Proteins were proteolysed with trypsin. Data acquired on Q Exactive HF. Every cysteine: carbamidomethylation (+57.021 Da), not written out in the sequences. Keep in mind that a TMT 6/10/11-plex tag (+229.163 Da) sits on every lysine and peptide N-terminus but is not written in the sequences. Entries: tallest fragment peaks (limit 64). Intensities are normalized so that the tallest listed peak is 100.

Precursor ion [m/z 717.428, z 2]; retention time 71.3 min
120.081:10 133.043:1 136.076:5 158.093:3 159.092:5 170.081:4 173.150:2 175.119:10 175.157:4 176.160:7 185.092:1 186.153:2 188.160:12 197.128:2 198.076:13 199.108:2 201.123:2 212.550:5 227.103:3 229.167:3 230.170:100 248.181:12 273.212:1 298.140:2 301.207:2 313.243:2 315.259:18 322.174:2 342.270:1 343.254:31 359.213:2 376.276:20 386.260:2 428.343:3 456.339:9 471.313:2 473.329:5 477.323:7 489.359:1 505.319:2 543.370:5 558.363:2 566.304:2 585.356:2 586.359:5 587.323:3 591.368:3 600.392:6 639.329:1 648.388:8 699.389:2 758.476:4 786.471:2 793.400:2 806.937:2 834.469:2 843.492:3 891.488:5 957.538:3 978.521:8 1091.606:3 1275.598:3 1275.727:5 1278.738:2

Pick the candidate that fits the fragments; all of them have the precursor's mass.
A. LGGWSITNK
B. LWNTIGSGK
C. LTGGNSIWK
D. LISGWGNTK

D. Matched b and y fragment ions: 5 for A, 3 for B, 3 for C and 15 for D.

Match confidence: 0.99
Peak labels:
imm(W)	159.09
whole tag	230.17
a1	315.26
b1	343.25
y1	376.28
a2	428.34
b2	456.34
y2	477.32
b3	543.37
y3	591.37
b4	600.39
y4	648.39
a5	758.48
b5	786.47
y5	834.47
b6	843.49
y6	891.49
b7	957.54
y7	978.52
y8	1091.61